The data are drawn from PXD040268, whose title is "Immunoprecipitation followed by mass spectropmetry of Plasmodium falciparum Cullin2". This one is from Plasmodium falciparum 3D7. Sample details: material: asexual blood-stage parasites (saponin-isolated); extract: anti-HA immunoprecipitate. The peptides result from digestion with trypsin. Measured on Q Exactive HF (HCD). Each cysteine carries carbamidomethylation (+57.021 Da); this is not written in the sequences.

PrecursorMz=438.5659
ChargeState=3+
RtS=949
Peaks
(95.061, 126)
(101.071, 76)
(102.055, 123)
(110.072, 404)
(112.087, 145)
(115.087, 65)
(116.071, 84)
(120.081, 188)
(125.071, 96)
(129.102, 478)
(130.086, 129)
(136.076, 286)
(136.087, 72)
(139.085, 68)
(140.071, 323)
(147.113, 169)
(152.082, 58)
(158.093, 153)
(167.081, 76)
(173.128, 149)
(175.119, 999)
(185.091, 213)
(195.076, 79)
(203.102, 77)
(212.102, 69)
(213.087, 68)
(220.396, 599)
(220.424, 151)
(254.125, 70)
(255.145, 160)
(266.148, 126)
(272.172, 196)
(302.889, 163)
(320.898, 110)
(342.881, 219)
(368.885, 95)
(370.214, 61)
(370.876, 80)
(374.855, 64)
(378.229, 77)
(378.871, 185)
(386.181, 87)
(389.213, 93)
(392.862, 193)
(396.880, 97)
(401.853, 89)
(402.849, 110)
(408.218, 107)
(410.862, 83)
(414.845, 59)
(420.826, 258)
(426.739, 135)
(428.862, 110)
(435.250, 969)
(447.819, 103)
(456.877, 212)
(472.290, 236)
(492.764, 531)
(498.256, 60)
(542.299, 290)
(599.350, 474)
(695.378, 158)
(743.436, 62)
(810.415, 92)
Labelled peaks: y1 (175.119); y3 (389.213); y5 (599.350); y6++ (378.229); y7++ (435.250); y8++ (492.764); y9++ (542.299); y1-NH3 (158.093); y7-NH3++ (426.739); b2-H2O (213.087); a1 (102.055); a2 (203.102); imm R-NH3 (112.087)
Peptide call: ETVDNRPLVDR (near certain, 99%)
Molecular formula: C54H92N18O20; Calculated monoisotopic mass: 1312.6735 Da; Mass error: +1.8 ppm; Matched intensity: 35%; Backbone bonds with an ion: 7 of 10; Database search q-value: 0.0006; Protein match: Elongation factor 1-gamma, putative (PF3D7_1338300, A0A5K1K967)